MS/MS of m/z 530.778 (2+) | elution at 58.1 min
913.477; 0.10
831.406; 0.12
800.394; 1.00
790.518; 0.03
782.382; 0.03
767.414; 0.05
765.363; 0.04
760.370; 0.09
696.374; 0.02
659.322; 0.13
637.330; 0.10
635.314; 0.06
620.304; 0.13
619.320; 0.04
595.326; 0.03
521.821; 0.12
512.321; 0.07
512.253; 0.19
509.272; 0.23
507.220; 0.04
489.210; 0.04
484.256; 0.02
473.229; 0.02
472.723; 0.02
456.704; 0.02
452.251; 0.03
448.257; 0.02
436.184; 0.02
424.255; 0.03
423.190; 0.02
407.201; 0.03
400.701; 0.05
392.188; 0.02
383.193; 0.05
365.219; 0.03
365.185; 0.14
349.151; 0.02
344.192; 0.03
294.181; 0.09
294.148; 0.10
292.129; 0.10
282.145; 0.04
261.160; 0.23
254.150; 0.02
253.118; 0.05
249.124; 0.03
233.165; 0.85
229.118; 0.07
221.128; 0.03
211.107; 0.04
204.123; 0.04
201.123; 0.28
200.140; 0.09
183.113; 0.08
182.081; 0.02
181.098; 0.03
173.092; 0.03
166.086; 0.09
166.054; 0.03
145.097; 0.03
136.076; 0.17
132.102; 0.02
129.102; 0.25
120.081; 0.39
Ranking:
* FIYQGSAKF 0.99
Chemical formula: C52H73N11O13 | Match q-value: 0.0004 | Precursor neutral mass: 1059.541 Da | Stretches of unproven order: none
Interpreted peaks: 120.081 [immonium F], 136.076 [immonium Y], 166.086 [y1], 200.140 [int(AK)], 233.165 [a2], 261.160 [b2], 292.129 [int(YQ)], 294.181 [y2], 344.192 [int(GSAK)], 349.151 [int(YQG)], 365.219 [y3], 392.188 [y7-NH3^2+], 400.701 [y7^2+], 436.184 [int(YQGS)], 452.251 [y4], 509.272 [y5], 619.320 [y6-H2O], 620.304 [y6-NH3], 637.330 [y6], 782.382 [y7-H2O], 800.394 [y7], 913.477 [y8]

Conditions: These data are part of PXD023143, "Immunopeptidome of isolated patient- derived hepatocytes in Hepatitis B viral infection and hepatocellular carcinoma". Material from Homo sapiens was analysed. The peptides went into the measurement without being digested by a protease. Fragment spectra were generated by HCD and measured on Orbitrap Fusion Lumos.